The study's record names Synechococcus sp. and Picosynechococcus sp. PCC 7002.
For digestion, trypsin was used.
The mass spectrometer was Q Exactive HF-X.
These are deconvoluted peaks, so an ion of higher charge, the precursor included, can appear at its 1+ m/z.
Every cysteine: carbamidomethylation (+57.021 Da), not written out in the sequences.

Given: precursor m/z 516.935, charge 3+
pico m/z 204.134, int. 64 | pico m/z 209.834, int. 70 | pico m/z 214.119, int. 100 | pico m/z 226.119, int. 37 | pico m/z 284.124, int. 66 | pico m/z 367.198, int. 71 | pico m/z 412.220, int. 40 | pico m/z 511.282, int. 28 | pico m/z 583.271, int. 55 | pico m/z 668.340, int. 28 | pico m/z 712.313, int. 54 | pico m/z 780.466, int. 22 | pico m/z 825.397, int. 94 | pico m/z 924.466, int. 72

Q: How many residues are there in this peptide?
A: 14 residues long.

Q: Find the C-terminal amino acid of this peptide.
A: Lysine, symbol K.

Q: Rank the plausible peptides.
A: VNPADKVLESEYGK - 99%

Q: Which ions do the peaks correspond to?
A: y(2) (204.134), b(2) (214.119), PAD internal (284.124), y(3) (367.198), PADK internal (412.220), y(5) (583.271), y(12)(2+) (668.340), y(6) (712.313), y(7) (825.397), y(8) (924.466)

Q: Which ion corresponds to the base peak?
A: That peak, m/z 214.119, is b(2): the first 2 residues (VN), charge 1+.

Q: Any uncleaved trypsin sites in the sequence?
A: Missed cleavage count: 1; located after K6.

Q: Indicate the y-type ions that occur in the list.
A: y2, y3, y5, y6, y7, y8 and y12.